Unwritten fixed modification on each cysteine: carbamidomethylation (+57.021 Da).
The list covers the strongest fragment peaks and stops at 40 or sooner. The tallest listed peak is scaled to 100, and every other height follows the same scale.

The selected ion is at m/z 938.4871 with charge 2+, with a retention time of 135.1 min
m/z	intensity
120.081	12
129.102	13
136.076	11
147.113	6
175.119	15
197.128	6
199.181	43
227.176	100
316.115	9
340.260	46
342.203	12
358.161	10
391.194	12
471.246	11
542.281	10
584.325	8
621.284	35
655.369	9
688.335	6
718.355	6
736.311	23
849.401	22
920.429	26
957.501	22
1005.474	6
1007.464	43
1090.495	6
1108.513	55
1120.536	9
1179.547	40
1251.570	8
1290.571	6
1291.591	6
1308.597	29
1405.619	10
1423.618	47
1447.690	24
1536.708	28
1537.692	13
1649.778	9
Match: ILLLDEATSALDTESER [fairly confident]
Elemental formula: C79H134N20O32; Theoretical neutral mass: 1874.9473 Da; Precursor error: +6.6 ppm; Bond coverage: 13 of 16; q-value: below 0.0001; Protein match: Uncharacterized protein (DPMN_093692, A0A9D4L3S0); Protein positions: 571-587
Annotation:
227.176: b2
1108.513: y10
1423.618: y13
340.260: b3
1007.464: y9
199.181: a2
1179.547: y11
621.284: y5
1308.597: y12
1536.708: y14
920.429: y8
736.311: y6
849.401: y7
175.119: y1
391.194: y3
342.203: LLD internal
471.246: LLDE internal
358.161: LDE internal
1405.619: y13-H2O
316.115: DEA internal
1649.778: y15
1290.571: y12-H2O
1090.495: y10-H2O

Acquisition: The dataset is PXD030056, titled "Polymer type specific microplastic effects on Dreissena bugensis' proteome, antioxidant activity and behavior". Material from Dreissena rostriformis bugensis was analysed. The peptides result from digestion with trypsin. Spectra from Q Exactive HF-X.